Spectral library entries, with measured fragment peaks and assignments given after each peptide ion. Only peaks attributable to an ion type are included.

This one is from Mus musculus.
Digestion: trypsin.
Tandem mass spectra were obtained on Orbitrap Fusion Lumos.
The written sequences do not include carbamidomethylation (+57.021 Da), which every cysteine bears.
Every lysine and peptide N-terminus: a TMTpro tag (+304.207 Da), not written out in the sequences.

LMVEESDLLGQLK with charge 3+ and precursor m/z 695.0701
#1 1108.550	100 b7
#2 451.320	98 y1
#3 777.450	67 b4
#4 648.407	60 b3
#5 749.484	41 y4
#6 549.339	40 b2
#7 418.298	40 b1
#8 564.404	40 y2
#9 305.214	19 tag ion
#10 1221.634	14 b8
#11 906.492	13 b5
#12 259.092	10 internal EE
#13 1090.540	9 b7-18
#14 862.567	8 y5
#15 732.456	8 y4-17
#16 692.462	7 y3
#17 390.303	6 a1
#18 241.082	6 internal EE-18
#19 675.436	5 y3-17
#20 229.118	5 internal VE
#21 201.123	5 internal VE-28
#22 186.087	5 internal GQ
#23 993.523	4 b6
Estimated confidence: 0.99